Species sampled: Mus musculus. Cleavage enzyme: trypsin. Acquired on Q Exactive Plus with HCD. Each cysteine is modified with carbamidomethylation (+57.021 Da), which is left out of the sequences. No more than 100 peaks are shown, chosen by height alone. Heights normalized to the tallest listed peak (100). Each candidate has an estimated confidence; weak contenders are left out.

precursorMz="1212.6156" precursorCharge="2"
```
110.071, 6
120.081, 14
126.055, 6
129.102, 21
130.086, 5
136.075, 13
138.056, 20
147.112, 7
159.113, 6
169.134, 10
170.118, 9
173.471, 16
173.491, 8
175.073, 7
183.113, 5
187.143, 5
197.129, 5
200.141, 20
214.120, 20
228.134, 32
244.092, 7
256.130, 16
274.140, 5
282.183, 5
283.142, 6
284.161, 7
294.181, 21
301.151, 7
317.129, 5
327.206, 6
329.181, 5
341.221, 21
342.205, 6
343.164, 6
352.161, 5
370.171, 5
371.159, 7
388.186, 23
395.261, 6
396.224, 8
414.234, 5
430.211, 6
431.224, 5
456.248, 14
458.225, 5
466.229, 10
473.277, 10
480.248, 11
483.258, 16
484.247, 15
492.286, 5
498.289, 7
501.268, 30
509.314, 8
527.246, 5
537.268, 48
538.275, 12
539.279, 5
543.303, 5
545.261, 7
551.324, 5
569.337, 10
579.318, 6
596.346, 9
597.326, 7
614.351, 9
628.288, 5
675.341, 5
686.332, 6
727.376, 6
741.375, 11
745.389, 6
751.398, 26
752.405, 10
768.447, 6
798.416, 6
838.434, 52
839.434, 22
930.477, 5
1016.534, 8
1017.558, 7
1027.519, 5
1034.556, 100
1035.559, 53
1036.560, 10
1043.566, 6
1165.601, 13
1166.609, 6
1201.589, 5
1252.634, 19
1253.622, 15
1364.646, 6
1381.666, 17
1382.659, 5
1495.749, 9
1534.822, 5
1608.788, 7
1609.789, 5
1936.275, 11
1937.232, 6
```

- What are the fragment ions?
  imm. F 120.081
y1-H2O 129.102
y1-NH3 130.086
y1 147.112
int PV-CO 169.134
b2 175.073
int PV 197.129
int NL-CO 200.141
int VN 214.120
int NL 228.134
int GGE 244.092
b3-H2O 256.130
b3 274.140
int SVN-H2O 283.142
int PVS 284.161
y2 294.181
int SVN 301.151
int MAN 317.129
int VNL 327.206
int K(hib)GG 329.181
int NLL 341.221
b4-H2O 370.171
b4-NH3 371.159
b4 388.186
int SVNL 414.234
int LMAN 430.211
int K(hib)GGE 458.225
a5 473.277
y4 480.248
b5-H2O 483.258
b5-NH3 484.247
b5 501.268
y5 537.268
y5+i 538.275
y5+2i 539.279
b6-H2O 596.346
b6-NH3 597.326
b6 614.351
b7-H2O 727.376
b7 745.389
y6 751.398
y6+i 752.405
b8-H2O 798.416
y7 838.434
y7+i 839.434
b9 930.477
y9-H2O 1016.534
y9 1034.556
y9+i 1035.559
y9+2i 1036.560
b10 1043.566
y10 1165.601
y10+i 1166.609
y11 1252.634
y12-NH3 1364.646
y12 1381.666
y12+i 1382.659
y14 1608.788
y14+i 1609.789

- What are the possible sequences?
  SSVNLLMANLESMPVSK(hib)GGEFK (confidence 0.90)